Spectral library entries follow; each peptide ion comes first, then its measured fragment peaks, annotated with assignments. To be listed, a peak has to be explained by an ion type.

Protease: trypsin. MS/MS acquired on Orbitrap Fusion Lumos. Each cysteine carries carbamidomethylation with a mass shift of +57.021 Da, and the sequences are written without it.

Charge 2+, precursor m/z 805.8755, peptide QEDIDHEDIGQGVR
158.093 / 9 y1-NH3
175.119 / 29 y1
241.082 / 16 b2-NH3
331.210 / 21 y3
355.124 / 27 b3-H2O
373.139 / 22 b3
497.159 / 18 internal-DHED
505.755 / 19 y9++
516.287 / 33 y5
583.231 / 13 b5-H2O
629.368 / 93 y6
660.280 / 30 b12-H2O++
744.397 / 32 y7
873.435 / 76 y8
1010.490 / 100 y9
1125.519 / 85 y10
Confidence in the match: 99%

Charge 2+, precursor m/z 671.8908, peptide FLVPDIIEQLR
120.081 / 7 F immonium
175.119 / 3 y1
185.092 / 2 internal-PD-CO
213.087 / 8 internal-PD
233.165 / 28 a2
243.134 / 1 internal-IE
261.159 / 29 b2
326.172 / 5 internal-PDI
416.262 / 4 y3
439.255 / 1 internal-PDII
545.304 / 7 y4
568.298 / 1 internal-PDIIE
658.389 / 11 y5
771.471 / 21 y6
886.498 / 15 y7
966.519 / 2 y8-NH3
983.549 / 100 y8
1082.618 / 11 y9
Confidence in the match: 99%

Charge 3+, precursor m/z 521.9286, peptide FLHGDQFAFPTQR
175.119 / 6 y1
199.108 / 1 internal-PT
233.165 / 1 a2
286.151 / 3 y2-NH3
303.178 / 3 y2
310.115 / 3 internal-HGD
387.198 / 2 y3-NH3
398.219 / 6 b3
404.226 / 13 y3
438.174 / 4 internal-HGDQ
483.268 / 5 y4-H2O
484.254 / 8 y4-NH3
501.279 / 100 y4
552.258 / 2 b5-H2O
570.268 / 7 b5
631.326 / 3 y5-NH3
648.347 / 41 y5
670.332 / 5 a6
698.327 / 28 b6
719.384 / 14 y6
817.401 / 19 a7
827.389 / 2 b7-H2O
845.395 / 29 b7
866.450 / 2 y7
888.433 / 7 a8
899.406 / 4 b8-NH3
916.431 / 24 b8
Confidence in the match: 99%